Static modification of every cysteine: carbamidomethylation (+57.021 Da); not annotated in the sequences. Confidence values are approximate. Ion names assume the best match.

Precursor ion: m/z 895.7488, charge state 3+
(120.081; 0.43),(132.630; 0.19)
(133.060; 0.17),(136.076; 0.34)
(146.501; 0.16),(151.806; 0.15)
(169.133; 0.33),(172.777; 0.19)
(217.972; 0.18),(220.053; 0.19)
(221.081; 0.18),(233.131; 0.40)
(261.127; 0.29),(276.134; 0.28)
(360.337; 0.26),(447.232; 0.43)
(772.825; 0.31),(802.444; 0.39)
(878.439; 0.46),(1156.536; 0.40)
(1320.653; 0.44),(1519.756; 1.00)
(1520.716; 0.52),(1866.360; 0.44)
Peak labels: 120.081 (immonium F), 136.076 (immonium Y), 233.131 (a2), 261.127 (b2), 447.232 (y4), 802.444 (y7), 1519.756 (y13)
Peptide: M[+15.9949]LNSFDAAYHSLCEEVLEIGNTR
Est. probability: 60%

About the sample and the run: The sample was prepared from Staphylococcus aureus. The protein sample was treated with trypsin for digestion. Instrument | Orbitrap Fusion Lumos.